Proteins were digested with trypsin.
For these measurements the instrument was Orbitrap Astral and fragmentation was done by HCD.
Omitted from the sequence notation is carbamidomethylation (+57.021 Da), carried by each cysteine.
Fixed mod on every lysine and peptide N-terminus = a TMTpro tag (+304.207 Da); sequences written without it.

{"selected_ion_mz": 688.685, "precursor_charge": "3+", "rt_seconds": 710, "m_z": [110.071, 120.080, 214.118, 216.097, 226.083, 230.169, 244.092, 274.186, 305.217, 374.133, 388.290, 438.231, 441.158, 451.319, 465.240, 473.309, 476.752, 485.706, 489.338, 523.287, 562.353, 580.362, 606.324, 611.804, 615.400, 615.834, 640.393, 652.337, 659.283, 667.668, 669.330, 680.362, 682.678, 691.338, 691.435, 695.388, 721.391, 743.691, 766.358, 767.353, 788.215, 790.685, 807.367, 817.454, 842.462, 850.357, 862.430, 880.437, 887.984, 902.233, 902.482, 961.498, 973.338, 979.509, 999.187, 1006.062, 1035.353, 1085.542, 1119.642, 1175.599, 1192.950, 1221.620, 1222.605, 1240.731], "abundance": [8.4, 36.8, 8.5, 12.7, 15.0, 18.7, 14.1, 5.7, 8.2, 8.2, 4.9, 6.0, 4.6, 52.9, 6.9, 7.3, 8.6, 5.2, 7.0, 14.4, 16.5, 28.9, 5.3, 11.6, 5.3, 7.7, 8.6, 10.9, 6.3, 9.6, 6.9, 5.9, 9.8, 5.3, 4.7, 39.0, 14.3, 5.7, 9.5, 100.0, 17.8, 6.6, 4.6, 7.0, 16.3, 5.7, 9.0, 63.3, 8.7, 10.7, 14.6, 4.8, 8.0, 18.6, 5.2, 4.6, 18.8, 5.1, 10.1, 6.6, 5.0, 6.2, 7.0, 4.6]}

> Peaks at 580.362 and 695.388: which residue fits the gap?
gap=115.026; residue=aspartate (D); residue mass=115.027

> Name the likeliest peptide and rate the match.
SMEDLVNEFDEK - high

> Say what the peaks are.
767.353 b4, 880.437 b5, 451.319 y1, 695.388 y3, 120.080 imm. F, 580.362 y2, 979.509 b6, 562.353 y2-H2O, 842.462 y4, 226.083 NE-H2O internal, 523.287 b2, 244.092 NE internal, 216.097 NE-CO internal, 682.678 precursor-H2O+++, 862.430 b5-H2O, 214.118 VN internal, 1222.605 b8, 1085.542 y6, 961.498 b6-H2O

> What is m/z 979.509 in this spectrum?
The peak at m/z 979.509 is assigned to b6, which represents the first 6 residues (SMEDLV), charge 1+.